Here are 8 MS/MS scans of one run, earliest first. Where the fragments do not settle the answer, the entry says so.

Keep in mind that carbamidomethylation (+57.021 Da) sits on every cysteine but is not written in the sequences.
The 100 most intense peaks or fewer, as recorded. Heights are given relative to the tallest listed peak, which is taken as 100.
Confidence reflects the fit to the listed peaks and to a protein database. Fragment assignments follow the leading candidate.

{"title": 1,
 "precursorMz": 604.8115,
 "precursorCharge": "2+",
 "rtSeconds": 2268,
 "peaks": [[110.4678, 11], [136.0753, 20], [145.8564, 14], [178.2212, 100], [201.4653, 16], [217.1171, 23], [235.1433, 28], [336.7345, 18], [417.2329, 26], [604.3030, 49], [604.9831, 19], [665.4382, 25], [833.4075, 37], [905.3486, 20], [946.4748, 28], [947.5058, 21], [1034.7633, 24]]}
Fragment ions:
- 833.41: y6
- 946.47: y7
- 235.14: a2
- 136.08: imm Y
Suggested sequence: VYIGEEEK(gg)K (confidence 0.80) / VYIGEEEKK(gg) (confidence 0.10)
The doubt is over which residue is modified.
Precursor neutral mass: 1207.608 Da

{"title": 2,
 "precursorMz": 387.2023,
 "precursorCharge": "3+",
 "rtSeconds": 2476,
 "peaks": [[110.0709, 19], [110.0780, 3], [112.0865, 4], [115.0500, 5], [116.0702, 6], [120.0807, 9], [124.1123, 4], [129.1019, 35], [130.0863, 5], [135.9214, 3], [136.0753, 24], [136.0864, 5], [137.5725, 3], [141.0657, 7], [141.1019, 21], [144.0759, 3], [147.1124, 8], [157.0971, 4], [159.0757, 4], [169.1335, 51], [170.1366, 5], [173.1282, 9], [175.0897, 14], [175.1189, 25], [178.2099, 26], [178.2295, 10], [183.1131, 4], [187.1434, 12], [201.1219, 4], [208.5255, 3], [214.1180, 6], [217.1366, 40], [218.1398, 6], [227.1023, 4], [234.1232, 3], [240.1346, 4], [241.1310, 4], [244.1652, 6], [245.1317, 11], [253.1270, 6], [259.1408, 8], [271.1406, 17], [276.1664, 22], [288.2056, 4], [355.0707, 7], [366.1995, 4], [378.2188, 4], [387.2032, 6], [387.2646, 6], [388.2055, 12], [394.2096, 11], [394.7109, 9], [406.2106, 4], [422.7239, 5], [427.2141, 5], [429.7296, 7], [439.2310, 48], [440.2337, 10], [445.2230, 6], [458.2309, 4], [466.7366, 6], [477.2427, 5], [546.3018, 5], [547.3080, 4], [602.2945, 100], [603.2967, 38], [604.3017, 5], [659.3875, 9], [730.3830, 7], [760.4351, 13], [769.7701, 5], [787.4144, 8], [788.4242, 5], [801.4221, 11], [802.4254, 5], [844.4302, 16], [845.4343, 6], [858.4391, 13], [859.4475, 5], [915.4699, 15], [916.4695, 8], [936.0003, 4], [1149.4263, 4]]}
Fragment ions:
- 175.12: y1
- 276.17: y2
- 439.23: y3
- 602.29: y4
- 844.43: y5
- 422.72: y5++
- 915.47: y6
- 458.23: y6++
- 245.13: b2
- 259.14: y2-NH3
- 271.14: b4-NH3++
- 217.14: a2
- 387.20: precursor+++
- 406.21: int K(gg)Y
- 445.22: int MAK(gg)
- 477.24: int AK(gg)Y
- 112.09: imm R-NH3
- 136.08: imm Y
- 218.14: a2 13C
- 440.23: y3 13C
- 603.30: y4 13C
- 604.30: y4 13C2
- 845.43: y5 13C
- 916.47: y6 13C
Suggested sequence: IMAK(gg)YYTR (confidence 0.99)
Calculated monoisotopic mass: 1158.5856 Da
Error: -0.4 ppm
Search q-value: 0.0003
Precursor neutral mass: 1158.585 Da

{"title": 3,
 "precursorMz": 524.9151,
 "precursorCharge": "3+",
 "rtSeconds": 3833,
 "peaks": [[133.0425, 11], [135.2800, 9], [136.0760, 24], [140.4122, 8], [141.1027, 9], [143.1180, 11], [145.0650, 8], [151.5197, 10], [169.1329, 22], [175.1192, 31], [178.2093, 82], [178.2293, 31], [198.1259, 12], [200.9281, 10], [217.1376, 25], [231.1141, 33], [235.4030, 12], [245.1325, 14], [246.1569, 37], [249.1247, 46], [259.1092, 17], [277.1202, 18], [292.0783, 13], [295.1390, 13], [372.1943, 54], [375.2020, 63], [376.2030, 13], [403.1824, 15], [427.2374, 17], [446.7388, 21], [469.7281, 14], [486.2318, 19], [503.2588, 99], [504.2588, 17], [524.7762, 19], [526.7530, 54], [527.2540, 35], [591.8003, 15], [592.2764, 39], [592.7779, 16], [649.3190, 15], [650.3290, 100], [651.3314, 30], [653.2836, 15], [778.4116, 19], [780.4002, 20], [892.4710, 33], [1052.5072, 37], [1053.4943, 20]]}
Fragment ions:
- 175.12: y1
- 246.16: y2
- 375.20: y3
- 503.26: y4
- 650.33: y5
- 892.47: y6
- 446.74: y6++
- 1052.51: y7
- 526.75: y7++
- 592.28: y8++
- 277.12: b2
- 486.23: y4-NH3
- 259.11: b2-H2O
- 372.19: b3-H2O
- 249.12: a2
- 217.14: int LM-CO
- 245.13: int LM
- 292.08: int MC
- 133.04: imm C(cam)
- 376.20: y3 13C
- 504.26: y4 13C
- 527.25: y7++ 13C
- 592.78: y8++ 13C
- 651.33: y5 13C
Suggested sequence: EFLMCK(gg)FQEAR (confidence 0.99)
Calculated monoisotopic mass: 1571.7225 Da
Error: +0.6 ppm
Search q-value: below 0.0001
Precursor neutral mass: 1571.723 Da

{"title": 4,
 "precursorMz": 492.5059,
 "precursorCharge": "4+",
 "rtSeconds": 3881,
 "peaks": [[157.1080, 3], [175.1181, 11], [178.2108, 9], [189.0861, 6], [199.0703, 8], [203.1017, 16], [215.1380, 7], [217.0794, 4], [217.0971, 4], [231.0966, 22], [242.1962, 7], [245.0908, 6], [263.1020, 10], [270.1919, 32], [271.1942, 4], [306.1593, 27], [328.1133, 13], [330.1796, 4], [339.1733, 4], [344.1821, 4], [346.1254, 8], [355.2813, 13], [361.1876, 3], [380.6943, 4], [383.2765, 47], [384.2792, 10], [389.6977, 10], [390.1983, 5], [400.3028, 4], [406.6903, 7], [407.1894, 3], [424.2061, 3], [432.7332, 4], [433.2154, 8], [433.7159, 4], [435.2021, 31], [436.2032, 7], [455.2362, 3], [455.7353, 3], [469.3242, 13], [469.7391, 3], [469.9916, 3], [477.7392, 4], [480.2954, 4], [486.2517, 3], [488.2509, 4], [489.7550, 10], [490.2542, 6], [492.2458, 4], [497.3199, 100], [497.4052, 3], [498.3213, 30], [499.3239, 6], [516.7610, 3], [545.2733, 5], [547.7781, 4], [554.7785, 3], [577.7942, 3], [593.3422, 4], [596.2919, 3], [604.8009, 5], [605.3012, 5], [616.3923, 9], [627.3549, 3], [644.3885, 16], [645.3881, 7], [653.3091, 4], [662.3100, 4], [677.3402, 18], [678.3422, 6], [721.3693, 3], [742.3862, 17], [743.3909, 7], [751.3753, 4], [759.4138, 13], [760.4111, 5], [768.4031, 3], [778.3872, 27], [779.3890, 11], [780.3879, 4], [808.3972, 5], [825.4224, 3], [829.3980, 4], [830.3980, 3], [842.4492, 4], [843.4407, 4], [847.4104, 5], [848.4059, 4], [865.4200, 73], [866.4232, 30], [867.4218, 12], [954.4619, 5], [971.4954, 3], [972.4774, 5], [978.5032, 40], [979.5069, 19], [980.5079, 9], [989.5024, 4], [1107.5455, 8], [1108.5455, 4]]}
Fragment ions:
- 175.12: y1
- 306.16: y2
- 435.20: y3
- 677.34: y4
- 339.17: y4++
- 778.39: y5
- 389.70: y5++
- 865.42: y6
- 433.22: y6++
- 978.50: y7
- 489.76: y7++
- 1107.55: y8
- 604.80: y9++
- 662.31: y10++
- 270.19: b2
- 383.28: b3
- 497.32: b4
- 644.39: b5
- 759.41: b6
- 989.50: b8
- 157.11: y1-H2O
- 380.69: y5-H2O++
- 847.41: y6-H2O
- 424.21: y6-H2O++
- 545.27: y8-H2O++
- 596.29: y9-NH3++
- 653.31: y10-H2O++
- 480.30: b4-NH3
- 627.35: b5-NH3
- 742.39: b6-NH3
- 842.45: b7-H2O
- 843.44: b7-NH3
- 971.50: b8-H2O
- 972.48: b8-NH3
- 486.25: b8-H2O++
- 242.20: a2
- 355.28: a3
- 469.32: a4
- 616.39: a5
- 488.25: precursor-NH3++++
- 189.09: int ST
- 203.10: int TE-CO
- 231.10: int TE
- 263.10: int FD
- 328.11: int DTE-H2O
- 344.18: int TEL
- 346.13: int DTE
- 271.19: b2 13C
- 384.28: b3 13C
- 390.20: y5++ 13C
- 433.72: y6++ 13C
- 436.20: y3 13C
- 490.25: y7++ 13C
- 498.32: b4 13C
- 499.32: b4 13C2
- 605.30: y9++ 13C
- 645.39: b5 13C
- 678.34: y4 13C
- 743.39: b6-NH3 13C
- 760.41: b6 13C
- 779.39: y5 13C
- 780.39: y5 13C2
- 866.42: y6 13C
- 867.42: y6 13C2
- 979.51: y7 13C
- 980.51: y7 13C2
- 1108.55: y8 13C
Suggested sequence: RLLNFDTELSTK(gg)EMR (confidence 0.99)
Calculated monoisotopic mass: 1965.9942 Da
Error: +0.1 ppm
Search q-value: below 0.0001
Precursor neutral mass: 1965.994 Da

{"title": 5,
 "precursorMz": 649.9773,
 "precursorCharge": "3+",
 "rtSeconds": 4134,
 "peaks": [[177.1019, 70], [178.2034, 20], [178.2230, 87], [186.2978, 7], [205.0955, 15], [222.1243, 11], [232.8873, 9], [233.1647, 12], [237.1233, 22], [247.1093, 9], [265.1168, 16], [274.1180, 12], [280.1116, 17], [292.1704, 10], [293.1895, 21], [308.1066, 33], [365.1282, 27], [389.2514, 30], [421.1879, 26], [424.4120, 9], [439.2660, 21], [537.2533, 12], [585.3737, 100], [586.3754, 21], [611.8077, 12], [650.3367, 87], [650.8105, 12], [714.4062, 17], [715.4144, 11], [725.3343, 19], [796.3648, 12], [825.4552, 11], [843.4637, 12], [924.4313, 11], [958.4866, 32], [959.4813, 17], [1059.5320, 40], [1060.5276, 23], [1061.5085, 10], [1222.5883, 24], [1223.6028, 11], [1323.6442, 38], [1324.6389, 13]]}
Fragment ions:
- 389.25: y2
- 585.37: y4
- 293.19: y4++
- 714.41: y5
- 843.46: y6
- 958.49: y7
- 1059.53: y8
- 1222.59: y9
- 611.81: y9++
- 1323.64: y10
- 205.10: b2
- 365.13: b3
- 825.46: y6-H2O
- 177.10: a2
- 237.12: int TY-CO
- 247.11: int TY-H2O
- 265.12: int TY
- 280.11: int FC-CO
- 308.11: int FC
- 421.19: int CFI
- 439.27: int PVK(gg)
- 586.38: y4 13C
- 715.41: y5 13C
- 959.48: y7 13C
- 1060.53: y8 13C
- 1324.64: y10 13C
Suggested sequence: GFCFITYTDEEPVK(gg)K (confidence 0.98)
Calculated monoisotopic mass: 1946.9084 Da
Error: +0.8 ppm
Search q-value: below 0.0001
Precursor neutral mass: 1946.910 Da

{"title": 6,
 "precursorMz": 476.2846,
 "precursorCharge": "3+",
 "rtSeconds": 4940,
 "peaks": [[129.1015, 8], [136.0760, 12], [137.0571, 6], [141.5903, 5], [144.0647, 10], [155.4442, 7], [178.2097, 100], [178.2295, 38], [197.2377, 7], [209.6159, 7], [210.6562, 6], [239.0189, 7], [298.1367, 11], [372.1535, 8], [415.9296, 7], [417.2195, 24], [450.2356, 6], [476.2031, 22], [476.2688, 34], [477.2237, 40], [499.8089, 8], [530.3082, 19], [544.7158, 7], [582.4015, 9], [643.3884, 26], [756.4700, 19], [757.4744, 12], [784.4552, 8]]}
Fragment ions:
- 417.22: y4
- 530.31: y5
- 643.39: y6
- 756.47: y7
- 499.81: y8++
- 784.46: b6
- 298.14: b3-H2O
- 757.47: y7 13C
Suggested sequence: DTVLK(gg)LLLNGAR (confidence 0.90)
Calculated monoisotopic mass: 1425.8304 Da
Error: +1.1 ppm
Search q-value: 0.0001
Precursor neutral mass: 1425.832 Da

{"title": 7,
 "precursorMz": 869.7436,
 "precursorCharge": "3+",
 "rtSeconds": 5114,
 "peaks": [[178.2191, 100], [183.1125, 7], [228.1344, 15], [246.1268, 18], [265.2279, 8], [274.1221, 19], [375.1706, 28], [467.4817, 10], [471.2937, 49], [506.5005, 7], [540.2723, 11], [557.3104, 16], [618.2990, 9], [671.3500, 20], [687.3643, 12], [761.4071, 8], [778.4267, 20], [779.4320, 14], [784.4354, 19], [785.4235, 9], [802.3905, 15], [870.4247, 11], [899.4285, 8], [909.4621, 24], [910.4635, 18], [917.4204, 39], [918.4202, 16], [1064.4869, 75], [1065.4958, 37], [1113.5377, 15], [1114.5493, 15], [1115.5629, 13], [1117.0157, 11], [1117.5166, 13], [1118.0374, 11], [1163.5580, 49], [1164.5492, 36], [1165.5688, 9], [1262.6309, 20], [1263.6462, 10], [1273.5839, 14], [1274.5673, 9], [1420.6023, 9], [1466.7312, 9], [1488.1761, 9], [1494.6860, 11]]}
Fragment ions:
- 778.43: y7
- 909.46: y8
- 1113.54: y10
- 1273.58: y11
- 1117.02: y19++
- 274.12: b2
- 375.17: b3
- 1494.69: b12
- 761.41: y7-NH3
- 246.13: a2
- 779.43: y7 13C
- 910.46: y8 13C
- 1114.55: y10 13C
- 1117.52: y19++ 13C
Suggested sequence: CLTPEK(gg)ALSGYCGFMAANLYAR (confidence 0.90)
Calculated monoisotopic mass: 2606.2080 Da
Error: +0.4 ppm
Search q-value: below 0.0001
Precursor neutral mass: 2606.209 Da

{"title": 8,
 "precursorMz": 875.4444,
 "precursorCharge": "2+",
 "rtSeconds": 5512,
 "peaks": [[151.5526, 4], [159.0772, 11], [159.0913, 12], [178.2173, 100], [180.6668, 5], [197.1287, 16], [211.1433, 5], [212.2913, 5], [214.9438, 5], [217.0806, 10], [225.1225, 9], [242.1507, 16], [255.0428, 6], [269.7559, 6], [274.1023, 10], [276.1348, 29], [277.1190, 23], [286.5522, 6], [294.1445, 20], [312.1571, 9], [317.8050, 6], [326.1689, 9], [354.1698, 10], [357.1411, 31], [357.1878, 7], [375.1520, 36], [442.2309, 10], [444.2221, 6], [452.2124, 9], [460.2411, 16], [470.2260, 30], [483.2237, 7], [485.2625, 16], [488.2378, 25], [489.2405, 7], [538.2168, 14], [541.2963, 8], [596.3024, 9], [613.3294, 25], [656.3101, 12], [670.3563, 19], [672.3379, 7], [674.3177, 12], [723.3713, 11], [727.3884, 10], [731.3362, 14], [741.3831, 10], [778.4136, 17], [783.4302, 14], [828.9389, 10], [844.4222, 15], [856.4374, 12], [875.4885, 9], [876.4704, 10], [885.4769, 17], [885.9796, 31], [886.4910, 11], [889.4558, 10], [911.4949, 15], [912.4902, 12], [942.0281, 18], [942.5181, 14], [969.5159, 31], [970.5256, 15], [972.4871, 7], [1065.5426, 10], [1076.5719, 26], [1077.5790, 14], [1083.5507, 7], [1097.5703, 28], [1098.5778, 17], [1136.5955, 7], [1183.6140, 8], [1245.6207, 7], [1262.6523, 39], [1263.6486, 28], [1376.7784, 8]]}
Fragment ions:
- 294.14: y2
- 778.41: y5
- 1076.57: y8
- 1262.65: y9
- 159.08: b2
- 274.10: b3
- 375.15: b4
- 488.24: b5
- 674.32: b6
- 731.34: b7
- 844.42: b8
- 972.49: b9
- 672.34: b11++
- 276.13: y2-H2O
- 277.12: y2-NH3
- 889.46: y6-NH3
- 1245.62: y9-NH3
- 357.14: b4-H2O
- 470.23: b5-H2O
- 656.31: b6-H2O
- 460.24: a5
- 613.33: int IQK(gg)E
- 159.09: imm W
- 489.24: b5 13C
- 1077.58: y8 13C
- 1263.65: y9 13C
Suggested sequence: SADTLWGIQK(gg)ELQF (confidence 0.99)
Calculated monoisotopic mass: 1748.8733 Da
Error: +0.5 ppm
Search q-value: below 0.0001
Precursor neutral mass: 1748.874 Da

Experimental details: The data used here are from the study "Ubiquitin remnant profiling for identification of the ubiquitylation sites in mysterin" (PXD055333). Species: Homo sapiens. Experimental condition: strain: HEK293T; material: cells; genotype: mysterin wild type overexpression; extract: K-ε-GG ubiquitin remnant peptide enrichment. The proteins had been digested by trypsin. How were the spectra acquired? On Orbitrap Fusion Lumos, using HCD.